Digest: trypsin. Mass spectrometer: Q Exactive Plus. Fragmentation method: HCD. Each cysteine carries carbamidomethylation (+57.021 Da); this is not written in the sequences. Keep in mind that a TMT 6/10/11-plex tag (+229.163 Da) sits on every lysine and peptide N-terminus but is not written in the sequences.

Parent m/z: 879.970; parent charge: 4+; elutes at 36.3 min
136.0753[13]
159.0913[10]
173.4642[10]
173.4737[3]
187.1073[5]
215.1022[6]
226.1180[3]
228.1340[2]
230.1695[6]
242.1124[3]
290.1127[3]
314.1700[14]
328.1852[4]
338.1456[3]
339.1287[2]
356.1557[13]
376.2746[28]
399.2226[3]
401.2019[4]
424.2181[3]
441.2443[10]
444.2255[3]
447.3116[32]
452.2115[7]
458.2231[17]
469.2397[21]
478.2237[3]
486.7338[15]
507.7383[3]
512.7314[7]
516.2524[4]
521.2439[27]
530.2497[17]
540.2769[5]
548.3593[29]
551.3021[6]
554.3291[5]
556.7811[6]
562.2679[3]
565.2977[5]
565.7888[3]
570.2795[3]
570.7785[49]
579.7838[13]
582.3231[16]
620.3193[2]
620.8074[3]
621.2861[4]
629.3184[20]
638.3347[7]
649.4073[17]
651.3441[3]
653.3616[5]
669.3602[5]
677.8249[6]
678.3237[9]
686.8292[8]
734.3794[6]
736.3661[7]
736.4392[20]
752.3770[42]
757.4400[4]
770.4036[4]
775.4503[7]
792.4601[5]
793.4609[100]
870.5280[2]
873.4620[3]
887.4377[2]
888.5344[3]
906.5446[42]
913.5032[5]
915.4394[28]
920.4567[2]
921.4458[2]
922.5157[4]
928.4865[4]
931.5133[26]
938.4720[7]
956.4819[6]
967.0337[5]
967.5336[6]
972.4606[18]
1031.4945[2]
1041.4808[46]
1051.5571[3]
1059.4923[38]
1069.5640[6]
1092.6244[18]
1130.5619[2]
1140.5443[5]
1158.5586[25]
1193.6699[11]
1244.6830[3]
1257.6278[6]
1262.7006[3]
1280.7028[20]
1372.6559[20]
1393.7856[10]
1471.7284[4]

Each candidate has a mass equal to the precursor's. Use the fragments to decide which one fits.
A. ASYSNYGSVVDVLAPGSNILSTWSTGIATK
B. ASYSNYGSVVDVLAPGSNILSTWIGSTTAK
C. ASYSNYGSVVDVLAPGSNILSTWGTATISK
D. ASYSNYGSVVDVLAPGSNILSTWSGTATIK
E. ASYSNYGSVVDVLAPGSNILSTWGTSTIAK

The answer is ASYSNYGSVVDVLAPGSNILSTWIGSTTAK, option B. Matched ions (b and y): 19 for A, 23 for B, 18 for C, 18 for D and 19 for E.

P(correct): 0.99
Assigned peaks:
ion	m/z
y(1)	376.2746
y(2)	447.3116
y(3)	548.3593
y(4)	649.4073
y(5)	736.4392
y(6)	793.4609
y(7)	906.5446
y(8)	1092.6244
y(9)	1193.6699
y(10)	1280.7028
y(11)	1393.7856
y(16)^2	931.5133
y(17)^2	967.0337
b(3)	551.3021
b(4)	638.3347
b(5)	752.3770
b(6)	915.4394
b(7)	972.4606
b(8)	1059.4923
b(9)	1158.5586
b(10)	1257.6278
b(11)	1372.6559
b(12)	1471.7284
y(6)-18	775.4503
y(7)-18	888.5344
y(10)-18	1262.7006
y(16)-18^2	922.5157
b(4)-18	620.3193
b(8)-18	1041.4808
b(9)-18	1140.5443
a(8)	1031.4945
a(9)	1130.5619
int(SV)	187.1073
int(VD)	215.1022
int(APG)	226.1180
int(NI)	228.1340
int(PGS)	242.1124
int(VVD)	314.1700
int(DVL)	328.1852
int(PGSN)	356.1557
int(DVLA)	399.2226
int(SVVD)	401.2019
int(WIGS)	444.2255
int(PGSNI)	469.2397
int(PGSNIL)	582.3231
imm Y	136.0753
imm W	159.0913
intact tag	230.1695
y(17)^2 M+1	967.5336